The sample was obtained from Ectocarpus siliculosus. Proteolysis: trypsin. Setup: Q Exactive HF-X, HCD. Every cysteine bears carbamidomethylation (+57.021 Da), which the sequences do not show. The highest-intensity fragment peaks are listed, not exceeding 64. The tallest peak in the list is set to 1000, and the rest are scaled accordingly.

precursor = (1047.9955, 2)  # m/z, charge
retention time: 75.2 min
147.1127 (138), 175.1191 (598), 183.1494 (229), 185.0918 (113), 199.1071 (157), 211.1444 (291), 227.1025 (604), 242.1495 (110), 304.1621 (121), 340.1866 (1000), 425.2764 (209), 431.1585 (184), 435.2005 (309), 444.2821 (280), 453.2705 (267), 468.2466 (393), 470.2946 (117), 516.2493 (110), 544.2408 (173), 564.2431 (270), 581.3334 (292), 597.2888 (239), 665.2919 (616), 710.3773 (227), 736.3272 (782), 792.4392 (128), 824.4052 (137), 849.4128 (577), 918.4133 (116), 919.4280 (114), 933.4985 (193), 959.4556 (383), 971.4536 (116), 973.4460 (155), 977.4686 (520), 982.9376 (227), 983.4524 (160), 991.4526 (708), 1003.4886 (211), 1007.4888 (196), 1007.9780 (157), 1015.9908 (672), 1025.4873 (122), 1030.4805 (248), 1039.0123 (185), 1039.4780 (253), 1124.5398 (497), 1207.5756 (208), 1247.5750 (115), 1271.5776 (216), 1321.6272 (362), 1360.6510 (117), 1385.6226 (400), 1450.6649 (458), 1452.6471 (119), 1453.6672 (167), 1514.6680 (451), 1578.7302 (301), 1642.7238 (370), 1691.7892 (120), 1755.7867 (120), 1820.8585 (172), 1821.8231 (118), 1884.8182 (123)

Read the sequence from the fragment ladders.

Neutral precursor mass: 2093.976 Da, from m/z 1047.9955 at charge 2+.

y-ion ladder, read starting at the C-terminus, from H2O plus a proton (19.018):
y1 175.1191: +156.1013 = R
y2 304.1621: +129.0430 = E
y3 435.2005: +131.0384 = M
y4 564.2431: +129.0426 = E
y5 665.2919: +101.0488 = T
y6 736.3272: +71.0353 = A
y7 849.4128: +113.0856 = L/I
y8 977.4686: +128.0558 = Q
y9 1124.5398: +147.0712 = F
y10 1271.5776: +147.0378 = M(+15.99)
y11 1385.6226: +114.0450 = N
y12 1514.6680: +129.0454 = E
y13 1642.7238: +128.0558 = Q
Taking the last y ion from MH+ leaves 452.26 = an unassigned stretch

b series from the N-terminal end, starting value H+ (1.007):
b2 211.1444: +210.1371 = a mass that would fit L/I + P
b3 340.1866: +129.0422 = E
b4 453.2705: +113.0839 = L/I
b5 581.3334: +128.0629 = Q
b6 710.3773: +129.0439 = E
b7 824.4052: +114.0279 = N
b8 971.4536: +147.0484 = M(+15.99)

Reading, N- to C-terminus: <210.1371>ELQENM[Oxidation]FQLATEMER (unresolved stretches are given as masses). Mass does not tell L from I, so L stands for either.

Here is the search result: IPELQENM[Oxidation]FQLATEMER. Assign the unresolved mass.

210.1371: IP, 210.137 by calculation
Whole peptide: calculated 2093.976 Da, measured 2093.976.

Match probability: 99%
Assignments: {"y1": 175.1191, "a2": 183.1494, "PE-CO internal": 199.1071, "b2": 211.1444, "PE internal": 227.1025, "LQ internal": 242.1495, "y2": 304.1621, "b3": 340.1866, "a4": 425.2764, "y3": 435.2005, "b4": 453.2705, "PELQ internal": 468.2466, "y4": 564.2431, "b5": 581.3334, "PELQE internal": 597.2888, "y5": 665.2919, "b6": 710.3773, "y6": 736.3272, "b7": 824.4052, "y7": 849.4128, "y8-H2O": 959.4556, "b8": 971.4536, "y8": 977.4686, "y16-NH3++": 982.9376, "y16++": 991.4526, "precursor-CH4SO++": 1015.9908, "precursor-NH3++": 1039.4780, "y9": 1124.5398, "y10-CH4SO": 1207.5756, "y10": 1271.5776, "y11-CH4SO": 1321.6272, "y11": 1385.6226, "y12-CH4SO": 1450.6649, "y12": 1514.6680, "y13-CH4SO": 1578.7302, "y13": 1642.7238, "y14": 1755.7867, "y15-CH4SO": 1820.8585, "y15": 1884.8182}